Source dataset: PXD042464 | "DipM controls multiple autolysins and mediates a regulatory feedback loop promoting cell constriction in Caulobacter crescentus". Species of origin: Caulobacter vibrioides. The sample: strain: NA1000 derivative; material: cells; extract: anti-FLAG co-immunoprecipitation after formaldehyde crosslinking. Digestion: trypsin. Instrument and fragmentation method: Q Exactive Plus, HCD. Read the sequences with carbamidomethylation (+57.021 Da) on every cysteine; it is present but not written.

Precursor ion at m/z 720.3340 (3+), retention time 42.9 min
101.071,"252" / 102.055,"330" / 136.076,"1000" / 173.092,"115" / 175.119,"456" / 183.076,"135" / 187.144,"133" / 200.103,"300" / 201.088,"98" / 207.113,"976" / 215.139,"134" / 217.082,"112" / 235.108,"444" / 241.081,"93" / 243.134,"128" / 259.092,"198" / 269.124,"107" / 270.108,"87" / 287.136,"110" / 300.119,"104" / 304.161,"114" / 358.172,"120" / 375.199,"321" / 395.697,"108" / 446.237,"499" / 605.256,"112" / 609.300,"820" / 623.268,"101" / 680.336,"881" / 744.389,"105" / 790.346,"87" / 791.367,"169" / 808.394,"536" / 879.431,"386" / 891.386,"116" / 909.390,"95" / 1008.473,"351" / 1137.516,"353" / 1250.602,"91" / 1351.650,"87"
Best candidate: AYTDTAGQTLEEAQAYAAER - 0.99
Modifications: none
Theoretical neutral mass: 2157.9815 Da
Precursor error: -0.6 ppm
Backbone bonds with an ion: 14 of 19
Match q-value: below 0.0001
From protein: DUF883 domain-containing protein (CCNA_03674, A0A0H3CC69)
Measured neutral mass: 2157.980 Da
Fragment assignments:
* 101.071 = immonium Q
* 102.055 = immonium E
* 136.076 = immonium Y
* 173.092 = int. TA
* 175.119 = y1
* 183.076 = int. EA-H2O
* 187.144 = int. TL-CO
* 200.103 = int. AQ
* 201.088 = int. EA
* 207.113 = a2
* 215.139 = int. TL
* 217.082 = int. TD
* 235.108 = b2
* 241.081 = int. EE-H2O
* 243.134 = int. LE
* 259.092 = int. EE
* 287.136 = y2-NH3
* 304.161 = y2
* 358.172 = y3-NH3
* 375.199 = y3
* 395.697 = y7-H2O++
* 446.237 = y4
* 605.256 = b6-H2O
* 609.300 = y5
* 623.268 = b6
* 680.336 = y6
* 791.367 = y7-NH3
* 808.394 = y7
* 879.431 = y8
* 891.386 = b9-H2O
* 909.390 = b9
* 1008.473 = y9
* 1137.516 = y10
* 1250.602 = y11
* 1351.650 = y12